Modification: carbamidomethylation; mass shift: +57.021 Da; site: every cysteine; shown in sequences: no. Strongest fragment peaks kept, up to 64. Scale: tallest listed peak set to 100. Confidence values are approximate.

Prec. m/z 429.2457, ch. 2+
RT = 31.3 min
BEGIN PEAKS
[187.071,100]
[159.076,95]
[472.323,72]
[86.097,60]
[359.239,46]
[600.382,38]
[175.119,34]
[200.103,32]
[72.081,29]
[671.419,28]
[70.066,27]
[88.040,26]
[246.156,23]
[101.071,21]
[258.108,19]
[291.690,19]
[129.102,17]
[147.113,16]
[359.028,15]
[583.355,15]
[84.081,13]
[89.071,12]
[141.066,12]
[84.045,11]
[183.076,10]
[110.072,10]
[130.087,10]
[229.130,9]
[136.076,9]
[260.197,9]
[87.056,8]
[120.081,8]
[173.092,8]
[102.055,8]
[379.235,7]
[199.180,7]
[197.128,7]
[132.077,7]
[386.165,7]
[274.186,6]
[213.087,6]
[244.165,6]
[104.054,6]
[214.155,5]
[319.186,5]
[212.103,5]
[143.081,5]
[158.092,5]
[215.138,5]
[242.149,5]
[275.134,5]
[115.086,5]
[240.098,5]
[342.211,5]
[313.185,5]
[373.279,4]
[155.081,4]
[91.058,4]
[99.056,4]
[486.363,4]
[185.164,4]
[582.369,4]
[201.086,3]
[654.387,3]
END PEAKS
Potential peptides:
* DAAQIIAR [0.99]
Modifications: none; Molecular formula: C36H64N12O12; Monoisotopic mass: 856.4767 Da; Share of listed intensity explained: 66%; Bonds covered: 6 of 7; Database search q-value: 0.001; Stretches of unproven order: D1-A2
Peaks accounted for:
  84.045 immonium Q-NH3
  86.097 immonium L/I
  88.040 a1
  101.071 immonium Q
  115.086 int AA-CO
  143.081 int AA
  158.092 y1-NH3
  159.076 a2
  175.119 y1
  187.071 b2
  200.103 int AQ
  214.155 int QI-CO
  229.130 y2-NH3
  240.098 b3-H2O
  242.149 int QI
  246.156 y2
  258.108 b3
  313.185 int AQI
  342.211 y3-NH3
  359.239 y3
  386.165 b4
  472.323 y4
  583.355 y5-NH3
  600.382 y5
  654.387 y6-NH3
  671.419 y6

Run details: Enzyme: trypsin. Instrument for these spectra: Q Exactive HF.